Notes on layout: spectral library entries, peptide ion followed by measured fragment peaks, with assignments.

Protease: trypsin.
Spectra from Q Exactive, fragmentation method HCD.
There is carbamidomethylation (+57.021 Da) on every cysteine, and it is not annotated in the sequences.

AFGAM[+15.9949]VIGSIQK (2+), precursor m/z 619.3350
119.917 13
120.081 100 imm F
129.103 21 y1-H2O
130.086 15 y1-NH3
142.339 10
147.113 17 y1
178.053 45
191.119 90 a2
208.825 11
210.026 26
211.584 13
219.114 34 b2
240.134 13
257.161 13 y2-H2O
264.937 17
275.171 25 y2
276.103 22 internal-GAM[+15.9949]
276.135 47 b3
319.178 12 a4
347.177 14 b4
349.965 21
375.167 12 internal-GAM[+15.9949]V
384.018 14
446.254 13 y8 2+
484.994 15
532.310 57 y5
645.394 73 y6
646.389 16
744.458 51 y7
891.498 23 y8
955.553 33 y10-CH4SO
956.572 17
1019.545 28 y10
How sure: 99%

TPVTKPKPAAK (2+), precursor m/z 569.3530
129.102 86 y1-H2O
171.113 57 a2
178.054 49
199.107 48 b2
211.979 50
214.580 38
246.394 46
298.176 58 b3
368.228 45 b7-NH3 2+
378.006 41
386.237 52 y4
399.224 45 b4
412.683 41
518.832 100 y10 2+
532.816 96
550.824 54
560.341 47 parent-H2O 2+
611.383 100 y6
739.476 59 y7
768.878 42
840.529 95 y8
939.586 63 y9
1043.050 49
How sure: 99%